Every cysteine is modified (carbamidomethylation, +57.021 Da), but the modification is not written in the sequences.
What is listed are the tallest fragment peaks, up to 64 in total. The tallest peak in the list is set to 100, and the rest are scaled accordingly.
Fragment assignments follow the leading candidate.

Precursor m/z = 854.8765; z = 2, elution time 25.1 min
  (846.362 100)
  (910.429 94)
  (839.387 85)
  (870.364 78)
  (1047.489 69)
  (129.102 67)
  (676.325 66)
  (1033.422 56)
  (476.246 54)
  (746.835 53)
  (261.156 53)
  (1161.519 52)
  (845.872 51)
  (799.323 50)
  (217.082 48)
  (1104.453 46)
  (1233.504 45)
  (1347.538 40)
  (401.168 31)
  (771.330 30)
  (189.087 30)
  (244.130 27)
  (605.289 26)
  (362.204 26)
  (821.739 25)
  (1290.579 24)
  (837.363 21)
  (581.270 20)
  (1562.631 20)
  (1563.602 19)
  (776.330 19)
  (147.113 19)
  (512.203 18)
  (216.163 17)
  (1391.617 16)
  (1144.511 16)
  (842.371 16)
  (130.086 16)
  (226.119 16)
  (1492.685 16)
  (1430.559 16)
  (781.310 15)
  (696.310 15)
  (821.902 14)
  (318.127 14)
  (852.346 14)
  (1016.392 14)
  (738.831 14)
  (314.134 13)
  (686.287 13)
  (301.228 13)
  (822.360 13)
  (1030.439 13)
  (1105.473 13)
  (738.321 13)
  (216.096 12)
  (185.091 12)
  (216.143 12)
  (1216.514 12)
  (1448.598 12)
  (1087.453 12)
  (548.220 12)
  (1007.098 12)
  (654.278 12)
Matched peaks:
ion	m/z
y1	147.113
y2	261.156
y3	362.204
y4	476.246
y5	605.289
y6	676.325
y7	839.387
y8	910.429
y9	1047.489
y10	1161.519
y10++	581.270
y11	1290.579
y12	1391.617
y12++	696.310
y13	1492.685
y13++	746.835
b2	217.082
b3	318.127
b5	548.220
b7	799.323
b8	870.364
b9	1033.422
b10	1104.453
b11	1233.504
b12	1347.538
b13	1448.598
b14	1562.631
y1-H2O	129.102
y1-NH3	130.086
y2-NH3	244.130
y7-NH3	822.360
y10-NH3	1144.511
y13-NH3++	738.321
b4-H2O	401.168
b7-H2O	781.310
b8-H2O	852.346
b9-NH3	1016.392
b13-H2O	1430.559
a2	189.087
a7	771.330
precursor-H2O++	845.872
precursor-NH3++	846.362
internal NT	216.096
Matches:
* SETTENHAYAENTNK | 0.99
Formula: C69H105N21O30
Calculated monoisotopic mass: 1707.7336 Da
Precursor error: +2.8 ppm
Intensity explained: 83%
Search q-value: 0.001
From protein: Outer membrane protein (PBR_0732, D8DT53)
Protein positions: 510-524
Observed mass: 1707.738 Da
Peptide ends: one end was not made by the enzyme
Order not shown by the fragments: S1-E2

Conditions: Taxon: Segatella baroniae B14. Sample details: strain: B14; material: cells; medium: M2-B. Digestion of the proteins employed trypsin. Instrument = Q Exactive HF; fragmentation = HCD.